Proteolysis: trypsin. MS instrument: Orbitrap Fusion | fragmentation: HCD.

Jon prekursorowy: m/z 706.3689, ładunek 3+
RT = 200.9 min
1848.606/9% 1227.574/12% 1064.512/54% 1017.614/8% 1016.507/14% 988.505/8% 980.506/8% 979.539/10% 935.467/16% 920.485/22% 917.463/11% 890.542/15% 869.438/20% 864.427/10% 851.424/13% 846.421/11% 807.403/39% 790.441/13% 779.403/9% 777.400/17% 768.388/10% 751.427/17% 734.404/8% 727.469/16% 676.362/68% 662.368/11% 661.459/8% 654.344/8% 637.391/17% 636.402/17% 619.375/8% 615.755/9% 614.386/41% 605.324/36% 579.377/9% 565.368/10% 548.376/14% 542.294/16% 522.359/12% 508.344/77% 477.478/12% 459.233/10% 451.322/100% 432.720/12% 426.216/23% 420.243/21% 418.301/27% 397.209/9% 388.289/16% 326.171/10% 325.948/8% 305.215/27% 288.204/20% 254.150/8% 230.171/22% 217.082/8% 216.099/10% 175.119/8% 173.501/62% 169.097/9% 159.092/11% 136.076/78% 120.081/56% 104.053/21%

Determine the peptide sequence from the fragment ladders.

The precursor's neutral mass is 2116.085 Da, given m/z 706.3689 and charge 3+.

y series, read from the C-terminus, starting from water plus a proton (19.018):
y1 451.322: +432.304 = K(+304.21)
y2 614.386: +163.064 = Y
y3 727.469: +113.083 = L/I
y4 890.542: +163.073 = Y
From the final y ion to the full peptide (MH+): 1226.55 = residues left unassigned

b series | from N-terminus | start H+ (1.007):
b? 662.368: +661.361 = residues left unassigned
b? 777.400: +115.032 = D
b? 864.427: +87.027 = S
b? 935.467: +71.040 = A
b? 1064.512: +129.045 = E
b? 1227.574: +163.062 = Y

Putting the steps together: {661.361}DSAEYYLYK[+304.2071]. This is not a full sequence. L is written for L/I.

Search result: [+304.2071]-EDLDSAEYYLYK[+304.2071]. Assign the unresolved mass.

[+304.2071]-EDL weighs 661.361, for the gap of 661.361.
Total: 2116.086 Da calculated, 2116.085 Da from the precursor.

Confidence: 98%
Ions assigned: 451.32 y1, 136.08 Imm-Y, 1064.51 b7, 614.39 y2, 305.22 cleaved tag, 777.40 b4, 935.47 b6, 727.47 y3, 890.54 y4, 1227.57 b8, 917.46 b6-H2O, 846.42 b5-H2O, 662.37 b3, 864.43 b5